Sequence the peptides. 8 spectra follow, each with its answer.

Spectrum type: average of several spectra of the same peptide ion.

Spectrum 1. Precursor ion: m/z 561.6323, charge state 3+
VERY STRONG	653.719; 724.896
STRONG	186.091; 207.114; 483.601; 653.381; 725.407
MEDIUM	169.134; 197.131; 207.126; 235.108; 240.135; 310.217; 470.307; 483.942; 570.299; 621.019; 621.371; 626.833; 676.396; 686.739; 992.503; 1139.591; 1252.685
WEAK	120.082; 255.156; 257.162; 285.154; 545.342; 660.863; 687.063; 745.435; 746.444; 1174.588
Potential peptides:
1. SFPVLFDMDKVEKK - 0.90
Calculated mass: 1681.8749 Da; Residues whose order the peaks leave open: S1-F2, P3-V4, D7-M8, D9-K14
Identified fragments: y6 (746.444), y8 (992.503), y9 (1139.591), y9++ (570.299), y10 (1252.685), y10++ (626.833), y12++ (724.896), y12+++ (483.601), b2 (235.108), a2 (207.114), internal PVL (310.217), Imm-F (120.082), y12+++ M+1 (483.942), y12++ M+1 (725.407)

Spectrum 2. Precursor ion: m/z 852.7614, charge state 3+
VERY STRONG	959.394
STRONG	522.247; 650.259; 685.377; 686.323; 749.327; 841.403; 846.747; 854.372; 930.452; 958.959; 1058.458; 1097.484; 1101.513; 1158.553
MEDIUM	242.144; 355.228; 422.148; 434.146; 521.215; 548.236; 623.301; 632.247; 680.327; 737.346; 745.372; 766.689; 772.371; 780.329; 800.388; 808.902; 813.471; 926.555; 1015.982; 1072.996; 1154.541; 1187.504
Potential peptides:
1. QLLGNNGGWEQC(cam)MAALKPDVVQK - 0.90
Calculated mass: 2555.2625 Da; Residues whose order the peaks leave open: Q1-L2, G8-W9, E10-A15, P18-K23
Identified fragments: y6 (685.377), y7 (813.471), y8 (926.555), y14++ (808.902), y16++ (930.452), y17++ (958.959), y18++ (1015.982), y19++ (1072.996), y20++ (1101.513), y21+++ (772.371), b2 (242.144), b3 (355.228), y14-NH3++ (800.388), b6-NH3 (623.301), b7-NH3 (680.327), b8-NH3 (737.346), p-H2O+++ (846.747), internal C(cam)MAA (434.146)

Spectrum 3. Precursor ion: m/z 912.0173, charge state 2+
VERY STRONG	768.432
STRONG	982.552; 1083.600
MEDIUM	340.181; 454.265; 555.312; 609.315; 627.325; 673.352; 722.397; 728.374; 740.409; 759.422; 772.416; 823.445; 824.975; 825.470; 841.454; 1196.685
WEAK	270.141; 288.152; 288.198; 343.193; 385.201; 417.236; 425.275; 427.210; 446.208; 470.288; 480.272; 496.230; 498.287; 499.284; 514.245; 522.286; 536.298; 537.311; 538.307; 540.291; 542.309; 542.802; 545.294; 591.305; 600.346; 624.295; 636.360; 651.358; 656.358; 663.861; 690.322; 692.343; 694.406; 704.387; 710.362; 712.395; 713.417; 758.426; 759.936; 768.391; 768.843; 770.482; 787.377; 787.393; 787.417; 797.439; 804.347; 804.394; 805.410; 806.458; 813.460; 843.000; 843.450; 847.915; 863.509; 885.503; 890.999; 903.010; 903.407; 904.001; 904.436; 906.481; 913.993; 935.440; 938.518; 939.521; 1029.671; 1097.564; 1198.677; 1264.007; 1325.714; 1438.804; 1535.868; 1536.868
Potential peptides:
1. SSIPLEITPIVQQELR - 0.99
Calculated mass: 1822.0200 Da; Residues whose order the peaks leave open: L15-R16
Identified fragments: y2 (288.198), y3 (417.236), y4 (545.294), y5 (673.352), y6 (772.416), y7 (885.503), y8 (982.552), y9 (1083.600), y9++ (542.309), y10 (1196.685), y11 (1325.714), y12 (1438.804), y13++ (768.432), y14++ (824.975), b3 (288.152), b4 (385.201), b5 (498.287), b6 (627.325), b7 (740.409), b8 (841.454), b9 (938.518), y13-H2O++ (759.422), b3-H2O (270.141), b5-H2O (480.272), b6-H2O (609.315), b7-H2O (722.397), b8-H2O (823.445), a5 (470.288), a8 (813.460), p-H2O++ (903.010), internal PLE (340.181), internal ITPI (425.275), internal PLEITP (651.358), b5 M+1 (499.284), y9++ M+1 (542.802), y13-H2O++ M+1 (759.936), y14++ M+1 (825.470)

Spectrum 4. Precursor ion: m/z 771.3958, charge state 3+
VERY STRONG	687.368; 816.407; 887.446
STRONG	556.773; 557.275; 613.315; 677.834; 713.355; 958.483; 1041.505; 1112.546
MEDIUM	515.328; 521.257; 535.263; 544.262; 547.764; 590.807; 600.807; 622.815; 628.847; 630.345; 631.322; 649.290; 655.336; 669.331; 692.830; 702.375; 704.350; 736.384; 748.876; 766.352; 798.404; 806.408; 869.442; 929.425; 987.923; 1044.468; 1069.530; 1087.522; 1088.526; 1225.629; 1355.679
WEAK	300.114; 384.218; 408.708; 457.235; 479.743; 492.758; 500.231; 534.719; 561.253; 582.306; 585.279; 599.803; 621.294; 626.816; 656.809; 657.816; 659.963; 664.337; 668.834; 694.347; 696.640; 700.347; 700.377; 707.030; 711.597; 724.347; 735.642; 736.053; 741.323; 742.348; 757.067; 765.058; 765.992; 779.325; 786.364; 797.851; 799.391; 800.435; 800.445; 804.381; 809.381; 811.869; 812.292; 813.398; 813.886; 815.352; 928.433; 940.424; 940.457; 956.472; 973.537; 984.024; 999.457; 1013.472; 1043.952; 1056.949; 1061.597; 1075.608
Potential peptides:
1. SLTSSHSDLLALEAAEGN(deam)NILR - 0.90
2. SLTSSHSDLLALEAAEGNN(deam)ILR - 0.10
Calculated mass: 2311.1656 Da; Residues whose order the peaks leave open: S1-D8, N19-L21
Identified fragments for the first candidate: y4 (515.328), y5 (630.345), y6 (687.368), y7 (816.407), y7++ (408.708), y8 (887.446), y9 (958.483), y9++ (479.743), y10 (1087.522), y10++ (544.262), y11++ (600.807), b8 (815.352), b9 (928.433), b10 (1041.505), b10++ (521.257), b11 (1112.546), b11++ (556.773), b12 (1225.629), b12++ (613.315), b13++ (677.834), b14++ (713.355), b15++ (748.876), b16++ (813.398), b21++ (1069.530), y7-H2O (798.404), y7-NH3 (799.391), y8-H2O (869.442), y9-H2O (940.457), y10-H2O++ (535.263), b11-H2O++ (547.764), b13-H2O++ (668.834), b14-H2O++ (704.350), b16-H2O++ (804.381), b11++ M+1 (557.275), b13-H2O++ M+1 (669.331), b16++ M+1 (813.886), y10 M+1 (1088.526)

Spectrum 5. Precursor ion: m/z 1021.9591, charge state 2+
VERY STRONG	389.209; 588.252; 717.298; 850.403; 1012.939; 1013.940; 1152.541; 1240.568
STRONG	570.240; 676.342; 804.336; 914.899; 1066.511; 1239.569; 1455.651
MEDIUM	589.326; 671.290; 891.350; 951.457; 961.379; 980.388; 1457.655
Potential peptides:
1. SQEGSVESSSGGTSSSSIQNK - 0.90
Calculated mass: 2041.9036 Da; Residues whose order the peaks leave open: S1-V6, S10-G12, S17-I18, Q19-K21
Identified fragments: y3 (389.209), y5 (589.326), y6 (676.342), y8 (850.403), y9 (951.457), y12 (1152.541), y13 (1239.569), y15 (1455.651), b6 (588.252), b7 (717.298), b8 (804.336), b9 (891.350), b6-H2O (570.240), b10-NH3 (961.379), p-H2O++ (1012.939)

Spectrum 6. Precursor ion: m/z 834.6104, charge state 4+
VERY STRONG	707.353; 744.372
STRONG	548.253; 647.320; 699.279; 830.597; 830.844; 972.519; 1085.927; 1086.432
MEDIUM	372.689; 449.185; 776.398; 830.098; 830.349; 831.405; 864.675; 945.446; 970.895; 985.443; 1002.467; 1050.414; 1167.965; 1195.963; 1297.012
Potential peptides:
1. SGC(cam)QWHGELSAC(cam)VTHGTAC(cam)AYGNSPVVC(cam)NR - 0.90
Calculated mass: 3334.4125 Da; Residues whose order the peaks leave open: S1-C19, C28-R30
Identified fragments: y3 (449.185), y4 (548.253), y5 (647.320), y6 (744.372), y6++ (372.689), y7 (831.405), y8 (945.446), y9 (1002.467), b19++ (1050.414), b20++ (1085.927), b22++ (1195.963), b24+++ (864.675), y9-NH3 (985.443), p-H2O++++ (830.098), p-NH3++++ (830.349), p-NH3++++ M+1 (830.597), p-NH3++++ M+2 (830.844), b20++ M+1 (1086.432)

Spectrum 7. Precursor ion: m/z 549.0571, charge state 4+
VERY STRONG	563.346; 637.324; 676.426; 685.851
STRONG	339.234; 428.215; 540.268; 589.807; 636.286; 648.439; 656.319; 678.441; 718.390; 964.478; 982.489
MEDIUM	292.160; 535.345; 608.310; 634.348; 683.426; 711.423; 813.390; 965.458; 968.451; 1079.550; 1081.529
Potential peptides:
1. PVIPVGLFPPPPPTQDIGSHK - 0.90
Calculated mass: 2192.1994 Da; Residues whose order the peaks leave open: P1-G6, P13-Q15, D16-I17, G18-K21
Identified fragments: y4 (428.215), y6 (656.319), y9 (982.489), y10 (1079.550), y10++ (540.268), y12++ (637.324), y13++ (685.851), b6 (563.346), b7 (676.426), y9-H2O (964.478), y9-NH3 (965.458), a6 (535.345), a7 (648.439), internal PPP (292.160), internal PPPTQD (636.286)

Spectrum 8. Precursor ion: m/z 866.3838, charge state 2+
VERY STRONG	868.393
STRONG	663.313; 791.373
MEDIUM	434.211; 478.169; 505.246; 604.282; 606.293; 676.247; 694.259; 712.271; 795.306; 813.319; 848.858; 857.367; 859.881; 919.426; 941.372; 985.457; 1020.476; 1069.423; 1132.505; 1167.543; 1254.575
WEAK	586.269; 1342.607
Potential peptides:
1. SSSESSFTQQGTAMQR - 0.99
Calculated mass: 1730.7530 Da; Residues whose order the peaks leave open: S1-S5, M14-R16
Identified fragments: y3 (434.211), y4 (505.246), y5 (606.293), y6 (663.313), y7 (791.373), y8 (919.426), y9 (1020.476), y10 (1167.543), y11 (1254.575), b5 (478.169), b7 (712.271), b8 (813.319), b9 (941.372), b10 (1069.423), b7-H2O (694.259), b8-H2O (795.306), p-H2O++ (857.367)

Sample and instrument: Sample from Zea mays. Precursors were fragmented using CID.